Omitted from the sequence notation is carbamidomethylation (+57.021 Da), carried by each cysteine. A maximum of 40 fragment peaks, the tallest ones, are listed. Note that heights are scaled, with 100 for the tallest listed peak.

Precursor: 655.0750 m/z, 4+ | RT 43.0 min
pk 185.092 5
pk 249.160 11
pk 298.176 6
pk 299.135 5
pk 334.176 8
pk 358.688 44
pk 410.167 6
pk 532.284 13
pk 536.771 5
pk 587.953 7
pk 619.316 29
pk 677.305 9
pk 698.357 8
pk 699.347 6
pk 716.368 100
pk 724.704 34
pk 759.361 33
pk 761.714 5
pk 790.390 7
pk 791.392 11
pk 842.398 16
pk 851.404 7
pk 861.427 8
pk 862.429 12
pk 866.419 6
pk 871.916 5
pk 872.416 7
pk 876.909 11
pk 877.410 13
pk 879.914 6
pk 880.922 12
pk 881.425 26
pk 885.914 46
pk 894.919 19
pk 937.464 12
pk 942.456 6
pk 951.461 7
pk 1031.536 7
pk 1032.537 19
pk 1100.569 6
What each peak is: {"532.284": "y5", "619.316": "y6", "716.368": "y7", "358.688": "y7 2+", "1100.569": "y11", "881.425": "y17 2+", "698.357": "y7-H2O", "699.347": "y7-NH3", "872.416": "y17-H2O 2+", "299.135": "b4-H2O", "185.092": "int(PS)", "298.176": "int(PTV)"}
First choice: AGSTEPTVIPNVIAEPSSLPSNTAAR plus a calcium ion in place of two protons (+37.947 Da), site not determined, probability 0.40 / other, probability 0.60

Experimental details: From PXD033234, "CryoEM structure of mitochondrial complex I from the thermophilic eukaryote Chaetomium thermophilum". The origin of the sample is Thermochaetoides thermophila. Purified complex I reduced with TCEP, alkylated with IAA, digested on S-Trap, C18 desalted; nanoLC on 50 cm C18 column, 45 min gradient, Orbitrap Fusion Lumos data-dependent HCD. The sample: material: purified mitochondrial complex I. Digestion enzyme: trypsin. Peptides were fragmented with HCD and the spectra were recorded on Orbitrap Fusion Lumos.